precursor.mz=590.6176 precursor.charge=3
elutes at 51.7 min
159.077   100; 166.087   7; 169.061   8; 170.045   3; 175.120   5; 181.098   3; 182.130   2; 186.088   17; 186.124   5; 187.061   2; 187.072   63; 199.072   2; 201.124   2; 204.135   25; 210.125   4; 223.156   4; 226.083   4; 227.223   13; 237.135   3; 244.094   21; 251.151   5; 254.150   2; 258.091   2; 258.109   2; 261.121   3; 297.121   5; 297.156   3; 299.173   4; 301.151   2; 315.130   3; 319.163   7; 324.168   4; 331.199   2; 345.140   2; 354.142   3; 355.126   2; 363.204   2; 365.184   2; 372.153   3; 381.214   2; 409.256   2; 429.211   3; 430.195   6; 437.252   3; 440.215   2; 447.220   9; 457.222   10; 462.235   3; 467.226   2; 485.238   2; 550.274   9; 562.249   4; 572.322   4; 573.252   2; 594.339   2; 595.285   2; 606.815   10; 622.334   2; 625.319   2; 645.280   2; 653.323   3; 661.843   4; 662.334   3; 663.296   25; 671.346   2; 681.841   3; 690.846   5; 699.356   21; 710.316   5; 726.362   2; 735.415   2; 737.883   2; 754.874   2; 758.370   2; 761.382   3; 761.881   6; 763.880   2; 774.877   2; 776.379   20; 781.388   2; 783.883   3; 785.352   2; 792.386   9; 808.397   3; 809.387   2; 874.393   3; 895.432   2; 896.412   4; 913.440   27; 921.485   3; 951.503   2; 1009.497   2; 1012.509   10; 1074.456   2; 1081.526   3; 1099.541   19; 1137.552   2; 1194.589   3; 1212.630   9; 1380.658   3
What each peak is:
m/z 204.135: y2
m/z 319.163: y3
m/z 447.220: y4
m/z 562.249: y5
m/z 663.296: y6
m/z 776.379: y7
m/z 913.440: y8
m/z 457.222: y8++
m/z 1012.509: y9
m/z 1099.541: y10
m/z 550.274: y10++
m/z 1212.630: y11
m/z 606.815: y11++
m/z 699.356: y13++
m/z 763.880: y14++
m/z 792.386: y15++
m/z 187.072: b2
m/z 244.094: b3
m/z 186.124: y2-H2O
m/z 301.151: y3-H2O
m/z 429.211: y4-H2O
m/z 430.195: y4-NH3
m/z 645.280: y6-H2O
m/z 758.370: y7-H2O
m/z 895.432: y8-H2O
m/z 896.412: y8-NH3
m/z 1081.526: y10-H2O
m/z 661.843: y12-H2O++
m/z 662.334: y12-NH3++
m/z 690.846: y13-NH3++
m/z 754.874: y14-H2O++
m/z 169.061: b2-H2O
m/z 226.083: b3-H2O
m/z 355.126: b4-H2O
m/z 159.077: a2
m/z 186.088: GQ internal
m/z 201.124: LS internal
m/z 223.156: HI-CO internal
m/z 237.135: VH internal
m/z 251.151: HI internal
m/z 258.109: AGE internal
m/z 297.121: EGQ-H2O internal
m/z 299.173: GQL internal
m/z 315.130: EGQ internal
m/z 324.168: SVH internal
m/z 345.140: TDQ internal
m/z 372.153: GEGQ internal
m/z 437.252: LSVH internal
m/z 467.226: HITD internal
Rank 1: DAGEGQLSVHITDQDGK - confident
Chemical formula: C72H116N22O30
Error: +4.6 ppm
Bonds covered: 13 of 16
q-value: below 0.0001
Protein's organism: Danio rerio

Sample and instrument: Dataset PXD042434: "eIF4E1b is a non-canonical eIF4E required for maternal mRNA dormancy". Sample source (organism): Danio rerio. Protease used: trypsin. Note that fragmentation was by HCD.